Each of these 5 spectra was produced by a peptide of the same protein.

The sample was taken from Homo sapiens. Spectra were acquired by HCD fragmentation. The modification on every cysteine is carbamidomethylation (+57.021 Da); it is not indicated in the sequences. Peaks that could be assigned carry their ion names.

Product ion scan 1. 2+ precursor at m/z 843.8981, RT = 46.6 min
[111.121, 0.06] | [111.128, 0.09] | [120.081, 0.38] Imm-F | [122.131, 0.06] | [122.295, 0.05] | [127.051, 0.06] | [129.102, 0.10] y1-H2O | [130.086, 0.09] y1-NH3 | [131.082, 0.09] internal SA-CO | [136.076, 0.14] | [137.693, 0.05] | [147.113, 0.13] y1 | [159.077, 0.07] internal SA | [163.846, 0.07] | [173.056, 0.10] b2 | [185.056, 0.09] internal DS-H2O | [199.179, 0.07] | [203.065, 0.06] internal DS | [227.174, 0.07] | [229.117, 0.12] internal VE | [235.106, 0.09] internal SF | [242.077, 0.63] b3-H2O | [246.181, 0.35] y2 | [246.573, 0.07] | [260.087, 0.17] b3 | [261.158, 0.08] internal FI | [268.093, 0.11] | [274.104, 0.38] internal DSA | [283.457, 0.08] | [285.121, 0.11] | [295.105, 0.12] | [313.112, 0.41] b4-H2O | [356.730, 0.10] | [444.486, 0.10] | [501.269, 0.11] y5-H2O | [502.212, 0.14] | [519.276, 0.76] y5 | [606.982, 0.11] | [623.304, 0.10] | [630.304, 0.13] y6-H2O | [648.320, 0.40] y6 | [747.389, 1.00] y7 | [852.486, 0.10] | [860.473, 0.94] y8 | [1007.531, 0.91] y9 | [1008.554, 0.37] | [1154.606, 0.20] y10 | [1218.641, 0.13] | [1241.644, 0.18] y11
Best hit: GDSADSFFIVESGEVK
ID confidence: high, 99%

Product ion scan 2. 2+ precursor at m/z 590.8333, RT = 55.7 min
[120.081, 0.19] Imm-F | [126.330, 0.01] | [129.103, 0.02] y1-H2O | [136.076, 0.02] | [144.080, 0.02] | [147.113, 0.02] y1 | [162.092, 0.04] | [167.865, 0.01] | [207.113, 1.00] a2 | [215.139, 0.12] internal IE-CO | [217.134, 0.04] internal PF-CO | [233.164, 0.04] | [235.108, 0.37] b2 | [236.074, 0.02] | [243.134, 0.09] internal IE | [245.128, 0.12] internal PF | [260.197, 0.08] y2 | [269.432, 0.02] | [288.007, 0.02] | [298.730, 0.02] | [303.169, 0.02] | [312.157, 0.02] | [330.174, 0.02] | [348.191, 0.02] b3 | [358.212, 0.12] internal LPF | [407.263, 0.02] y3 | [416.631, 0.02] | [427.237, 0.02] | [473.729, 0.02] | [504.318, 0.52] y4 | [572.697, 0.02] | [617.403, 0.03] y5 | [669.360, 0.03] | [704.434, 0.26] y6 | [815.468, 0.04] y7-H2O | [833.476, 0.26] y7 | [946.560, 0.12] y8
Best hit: SFIESLPFLK
ID confidence: high, 99%

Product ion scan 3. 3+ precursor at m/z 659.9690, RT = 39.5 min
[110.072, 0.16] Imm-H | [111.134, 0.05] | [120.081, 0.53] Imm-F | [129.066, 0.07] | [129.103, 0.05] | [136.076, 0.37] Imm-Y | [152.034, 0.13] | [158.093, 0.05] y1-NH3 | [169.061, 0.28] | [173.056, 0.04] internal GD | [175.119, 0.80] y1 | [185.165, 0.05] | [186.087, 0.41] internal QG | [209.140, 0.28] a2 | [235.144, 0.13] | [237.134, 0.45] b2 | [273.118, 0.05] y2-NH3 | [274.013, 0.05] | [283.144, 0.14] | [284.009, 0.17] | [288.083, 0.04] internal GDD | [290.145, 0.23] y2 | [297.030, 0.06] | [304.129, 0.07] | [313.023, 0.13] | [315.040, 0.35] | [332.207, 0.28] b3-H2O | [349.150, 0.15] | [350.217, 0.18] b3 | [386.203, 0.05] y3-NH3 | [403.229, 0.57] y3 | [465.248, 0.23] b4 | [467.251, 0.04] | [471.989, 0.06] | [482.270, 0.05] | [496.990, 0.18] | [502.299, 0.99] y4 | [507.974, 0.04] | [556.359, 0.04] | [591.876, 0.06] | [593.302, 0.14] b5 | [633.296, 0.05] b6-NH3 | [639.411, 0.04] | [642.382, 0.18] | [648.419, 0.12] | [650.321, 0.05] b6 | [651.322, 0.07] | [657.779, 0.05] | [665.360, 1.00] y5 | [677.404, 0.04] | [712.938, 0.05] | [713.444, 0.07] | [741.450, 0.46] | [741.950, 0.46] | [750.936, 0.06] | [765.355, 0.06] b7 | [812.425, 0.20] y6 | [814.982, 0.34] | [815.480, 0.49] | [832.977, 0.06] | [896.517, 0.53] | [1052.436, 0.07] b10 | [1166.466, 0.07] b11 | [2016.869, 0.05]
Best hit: HVIDQGDDGDNFYVIDR
ID confidence: high, 99%

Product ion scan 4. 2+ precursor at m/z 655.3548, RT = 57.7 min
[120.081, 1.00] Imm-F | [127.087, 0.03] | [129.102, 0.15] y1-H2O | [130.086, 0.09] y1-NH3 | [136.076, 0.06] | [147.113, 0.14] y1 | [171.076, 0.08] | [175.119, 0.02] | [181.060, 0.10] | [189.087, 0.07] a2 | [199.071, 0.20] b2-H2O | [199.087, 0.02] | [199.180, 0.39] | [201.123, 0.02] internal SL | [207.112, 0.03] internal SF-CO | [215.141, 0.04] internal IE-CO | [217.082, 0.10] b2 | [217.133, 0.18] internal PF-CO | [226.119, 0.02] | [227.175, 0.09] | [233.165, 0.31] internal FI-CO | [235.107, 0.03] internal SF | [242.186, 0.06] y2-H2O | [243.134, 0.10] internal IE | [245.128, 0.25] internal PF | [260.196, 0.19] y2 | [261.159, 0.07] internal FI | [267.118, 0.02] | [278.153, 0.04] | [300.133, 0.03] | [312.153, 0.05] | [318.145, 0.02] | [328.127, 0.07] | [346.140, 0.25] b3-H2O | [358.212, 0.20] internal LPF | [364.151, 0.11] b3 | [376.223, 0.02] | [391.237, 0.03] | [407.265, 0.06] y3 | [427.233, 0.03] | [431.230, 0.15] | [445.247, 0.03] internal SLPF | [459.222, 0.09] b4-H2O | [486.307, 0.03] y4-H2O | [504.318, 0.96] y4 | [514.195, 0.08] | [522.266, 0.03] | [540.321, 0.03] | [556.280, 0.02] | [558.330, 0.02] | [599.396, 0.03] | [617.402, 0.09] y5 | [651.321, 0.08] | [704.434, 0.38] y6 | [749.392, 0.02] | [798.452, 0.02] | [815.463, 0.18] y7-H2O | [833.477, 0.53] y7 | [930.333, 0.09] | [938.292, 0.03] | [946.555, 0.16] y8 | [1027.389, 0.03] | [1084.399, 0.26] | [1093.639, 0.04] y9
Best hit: ESFIESLPFLK
ID confidence: high, 99%

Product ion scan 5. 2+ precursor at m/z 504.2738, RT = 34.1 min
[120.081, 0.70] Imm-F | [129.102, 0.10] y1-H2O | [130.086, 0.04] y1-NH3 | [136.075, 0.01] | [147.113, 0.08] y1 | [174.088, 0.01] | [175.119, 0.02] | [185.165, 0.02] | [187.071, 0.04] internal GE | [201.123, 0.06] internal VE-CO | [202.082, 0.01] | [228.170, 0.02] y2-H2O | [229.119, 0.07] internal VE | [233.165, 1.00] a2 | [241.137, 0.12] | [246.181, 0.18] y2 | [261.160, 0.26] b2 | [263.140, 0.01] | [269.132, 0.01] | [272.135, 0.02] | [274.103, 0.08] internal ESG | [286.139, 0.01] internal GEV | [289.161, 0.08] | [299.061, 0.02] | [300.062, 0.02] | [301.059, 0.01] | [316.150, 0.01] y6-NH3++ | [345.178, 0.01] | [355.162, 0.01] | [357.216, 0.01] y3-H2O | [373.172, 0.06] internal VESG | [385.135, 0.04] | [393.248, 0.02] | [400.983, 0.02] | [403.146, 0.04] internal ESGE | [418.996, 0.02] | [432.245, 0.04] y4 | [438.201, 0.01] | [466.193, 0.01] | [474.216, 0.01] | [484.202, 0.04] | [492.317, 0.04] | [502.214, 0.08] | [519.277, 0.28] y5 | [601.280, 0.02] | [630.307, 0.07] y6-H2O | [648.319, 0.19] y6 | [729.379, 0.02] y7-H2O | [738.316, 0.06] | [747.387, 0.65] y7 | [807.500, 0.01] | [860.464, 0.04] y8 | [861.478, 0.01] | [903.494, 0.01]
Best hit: FIVESGEVK
ID confidence: high, 99%

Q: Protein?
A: cAMP-dependent protein kinase type II-beta regulatory subunit (PRKAR2B, P31323).

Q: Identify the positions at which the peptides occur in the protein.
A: HVIDQGDDGDNFYVIDR (180-196), ESFIESLPFLK (268-278), SFIESLPFLK (269-278), GDSADSFFIVESGEVK (307-322), FIVESGEVK (314-322).

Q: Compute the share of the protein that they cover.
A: 11% coverage, from 44 of 418 residues.